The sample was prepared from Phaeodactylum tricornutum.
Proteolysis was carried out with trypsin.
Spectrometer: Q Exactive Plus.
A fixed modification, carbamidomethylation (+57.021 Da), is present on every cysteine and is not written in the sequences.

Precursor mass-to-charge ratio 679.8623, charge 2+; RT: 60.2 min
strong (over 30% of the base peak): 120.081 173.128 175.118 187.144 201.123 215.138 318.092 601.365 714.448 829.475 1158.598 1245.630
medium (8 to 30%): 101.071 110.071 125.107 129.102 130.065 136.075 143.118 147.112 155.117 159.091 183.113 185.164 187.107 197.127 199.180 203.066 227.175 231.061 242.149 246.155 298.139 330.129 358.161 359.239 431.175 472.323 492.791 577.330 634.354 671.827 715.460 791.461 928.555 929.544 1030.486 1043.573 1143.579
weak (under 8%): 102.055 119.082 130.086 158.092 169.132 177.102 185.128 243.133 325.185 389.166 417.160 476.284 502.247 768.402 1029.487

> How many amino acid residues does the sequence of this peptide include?
A total of 12 residues.

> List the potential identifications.
  LSDDVDLELLAR | 99%

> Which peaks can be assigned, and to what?
mz,ion
102.055,immonium E
158.092,y1-NH3+
173.128,a2+
175.118,y1+
183.113,b2-H2O+
185.128,int(LA)
199.180,int(LL-CO)
201.123,b2+
203.066,int(SD)
215.138,int(LE-CO)
227.175,int(LL)
231.061,int(DD)
243.133,int(LE)
246.155,y2+
298.139,b3-H2O+
318.092,int(SDD)
330.129,int(DDV)
358.161,int(DLE)
359.239,y3+
417.160,int(SDDV)
431.175,b4+
472.323,y4+
601.365,y5+
714.448,y6+
829.475,y7+
1043.573,y9+
1158.598,y10+
1245.630,y11+

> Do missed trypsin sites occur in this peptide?
None present.

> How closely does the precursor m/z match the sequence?
Since the calculated m/z is 679.8617, the error works out to +0.8 ppm.